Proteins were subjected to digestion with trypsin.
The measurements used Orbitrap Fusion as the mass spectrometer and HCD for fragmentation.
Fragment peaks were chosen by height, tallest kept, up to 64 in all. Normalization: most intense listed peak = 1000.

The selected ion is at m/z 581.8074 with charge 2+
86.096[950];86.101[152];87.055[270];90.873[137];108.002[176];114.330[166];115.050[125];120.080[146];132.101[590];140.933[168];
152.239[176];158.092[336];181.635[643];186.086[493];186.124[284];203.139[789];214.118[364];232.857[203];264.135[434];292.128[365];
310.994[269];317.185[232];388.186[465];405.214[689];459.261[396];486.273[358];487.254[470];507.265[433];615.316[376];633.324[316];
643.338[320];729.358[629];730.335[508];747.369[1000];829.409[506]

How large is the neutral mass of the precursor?
With 1.00728 as the proton mass, (m/z − 1.00728) × 2 = 1161.600 Da.

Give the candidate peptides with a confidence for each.
QYLVENVNAL
Match confidence: 0.99

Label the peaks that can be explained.
86.10 imm(L/I)
87.06 imm(N)
132.10 y1
158.09 int(NA-CO)
186.09 int(NA)
186.12 int(NV-CO)
203.14 y2
214.12 int(NV)
264.14 a2
292.13 b2
317.19 y3
388.19 b3-NH3
405.21 b3
486.27 b4-H2O
487.25 b4-NH3
615.32 b5-H2O
633.32 b5
729.36 b6-H2O
730.34 b6-NH3
747.37 b6
829.41 b7-NH3